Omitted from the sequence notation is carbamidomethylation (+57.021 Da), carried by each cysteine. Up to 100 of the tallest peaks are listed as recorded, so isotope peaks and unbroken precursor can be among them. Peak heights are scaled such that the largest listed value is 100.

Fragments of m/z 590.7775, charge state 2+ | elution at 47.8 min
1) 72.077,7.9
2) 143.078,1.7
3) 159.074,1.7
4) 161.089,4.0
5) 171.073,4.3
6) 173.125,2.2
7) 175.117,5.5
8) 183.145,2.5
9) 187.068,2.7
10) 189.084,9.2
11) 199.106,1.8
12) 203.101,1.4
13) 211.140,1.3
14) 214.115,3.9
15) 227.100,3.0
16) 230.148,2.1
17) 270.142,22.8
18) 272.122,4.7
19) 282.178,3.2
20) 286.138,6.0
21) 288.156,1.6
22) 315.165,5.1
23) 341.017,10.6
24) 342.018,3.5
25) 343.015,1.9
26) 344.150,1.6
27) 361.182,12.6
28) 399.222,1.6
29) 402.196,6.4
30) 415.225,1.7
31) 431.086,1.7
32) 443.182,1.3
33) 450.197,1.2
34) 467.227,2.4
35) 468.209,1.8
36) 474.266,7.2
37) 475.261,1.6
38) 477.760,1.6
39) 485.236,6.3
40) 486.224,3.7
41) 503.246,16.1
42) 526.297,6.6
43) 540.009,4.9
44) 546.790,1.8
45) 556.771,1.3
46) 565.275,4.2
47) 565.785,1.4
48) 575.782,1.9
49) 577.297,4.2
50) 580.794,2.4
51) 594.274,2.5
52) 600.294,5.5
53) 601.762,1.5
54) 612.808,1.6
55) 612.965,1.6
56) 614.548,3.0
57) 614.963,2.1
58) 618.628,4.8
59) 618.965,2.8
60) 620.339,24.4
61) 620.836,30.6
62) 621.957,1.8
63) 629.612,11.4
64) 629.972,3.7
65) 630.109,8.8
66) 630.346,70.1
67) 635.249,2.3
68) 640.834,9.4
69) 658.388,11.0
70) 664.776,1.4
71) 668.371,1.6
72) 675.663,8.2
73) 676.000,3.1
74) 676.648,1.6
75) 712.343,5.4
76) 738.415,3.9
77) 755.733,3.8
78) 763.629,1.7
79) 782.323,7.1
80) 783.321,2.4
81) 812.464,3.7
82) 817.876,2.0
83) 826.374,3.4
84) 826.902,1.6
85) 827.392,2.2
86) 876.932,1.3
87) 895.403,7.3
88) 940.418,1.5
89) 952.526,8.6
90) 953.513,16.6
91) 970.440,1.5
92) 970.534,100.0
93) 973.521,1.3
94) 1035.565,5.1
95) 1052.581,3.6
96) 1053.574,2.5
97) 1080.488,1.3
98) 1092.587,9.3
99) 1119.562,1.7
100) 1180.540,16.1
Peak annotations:
precursor	1180.540
y7	895.403
y6	782.323
b3	286.138
b2	187.068
y6 isotope	783.321
y5	635.249
a2	159.074
b4	399.222
Sequences that fit:
1. DAVIFEDDEK (fairly high, 90%)
Chemical formula: C51H77N11O21
Monoisotopic mass: 1179.5295 Da
Explained intensity: 7%
Measured neutral mass: 1179.540 Da
Order not shown by the fragments: D1-A2, E6-K10

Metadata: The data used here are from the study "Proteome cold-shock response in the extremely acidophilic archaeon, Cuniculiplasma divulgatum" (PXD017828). Taxonomy: Cuniculiplasma divulgatum. Peptides were generated by digestion with trypsin.